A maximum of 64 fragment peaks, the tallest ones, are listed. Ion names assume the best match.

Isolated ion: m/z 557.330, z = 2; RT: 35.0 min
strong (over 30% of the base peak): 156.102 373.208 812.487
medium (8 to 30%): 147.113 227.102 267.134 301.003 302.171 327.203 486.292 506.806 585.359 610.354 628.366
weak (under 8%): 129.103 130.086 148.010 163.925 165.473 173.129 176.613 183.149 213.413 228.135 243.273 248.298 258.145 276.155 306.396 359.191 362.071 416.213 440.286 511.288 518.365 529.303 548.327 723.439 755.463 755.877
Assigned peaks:
- y1, 147.113
- y2, 276.155
- y3, 373.208
- y4, 486.292
- y5, 585.359
- y7, 755.463
- y8, 812.487
- y9²⁺, 506.806
- b2, 302.171
- b3, 359.191
- b4, 416.213
- b5, 529.303
- b6, 628.366
- y1-H2O, 129.103
- y1-NH3, 130.086
- y2-H2O, 258.145
- b5-H2O, 511.288
- b6-H2O, 610.354
- b7-H2O, 723.439
- prec-H2O²⁺, 548.327
- int(PE), 227.102
- int(GGI), 228.135
- int(GGIV), 327.203
Best hit: TK(+72.02)GGIVIPEK [probable]
Modified residues: lactylation on K2; Molecular formula: C50H88N12O16; Theoretical neutral mass: 1112.6441 Da; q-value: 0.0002; Measured neutral mass: 1112.645 Da

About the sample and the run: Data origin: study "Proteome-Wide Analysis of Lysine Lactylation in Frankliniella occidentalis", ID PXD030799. The sample under study is from Frankliniella sp. BIOUG14947-G11. Sample conditions: material: whole insect; extract: anti-lactyllysine immunoaffinity enrichment. The proteins were cleaved with trypsin. Acquired on Q Exactive HF with HCD.